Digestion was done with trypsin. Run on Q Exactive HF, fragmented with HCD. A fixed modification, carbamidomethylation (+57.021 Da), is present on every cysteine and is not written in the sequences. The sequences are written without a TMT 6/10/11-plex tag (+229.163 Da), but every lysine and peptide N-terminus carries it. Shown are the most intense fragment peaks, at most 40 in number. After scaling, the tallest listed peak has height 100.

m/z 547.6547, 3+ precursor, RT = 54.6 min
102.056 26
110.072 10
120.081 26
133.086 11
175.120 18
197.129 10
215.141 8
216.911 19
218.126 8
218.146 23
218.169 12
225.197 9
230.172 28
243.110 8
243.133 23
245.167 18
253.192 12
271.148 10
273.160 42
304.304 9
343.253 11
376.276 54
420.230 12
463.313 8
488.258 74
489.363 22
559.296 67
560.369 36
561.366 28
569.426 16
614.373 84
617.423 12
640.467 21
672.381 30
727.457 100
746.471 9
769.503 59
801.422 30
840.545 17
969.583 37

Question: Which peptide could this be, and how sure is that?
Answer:
1) LAAEILELAGNAAR (high, 99%)

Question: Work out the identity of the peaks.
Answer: 102.056 [immonium E]; 175.120 [y1]; 215.141 [int EI-CO]; 230.172 [intact tag]; 243.110 [int AGN]; 243.133 [int EI]; 343.253 [b1]; 488.258 [y5]; 559.296 [y6]; 614.373 [b4]; 672.381 [y7]; 727.457 [b5]; 801.422 [y8]; 840.545 [b6]; 969.583 [b7]

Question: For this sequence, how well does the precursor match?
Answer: Using the theoretical m/z of 547.6559, one obtains an error of -2.3 ppm.

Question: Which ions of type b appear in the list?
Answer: b1, b4, b5, b6 and b7.

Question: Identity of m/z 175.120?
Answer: The peak at m/z 175.120 belongs to y1, i.e. the last residue (R), charge 1+.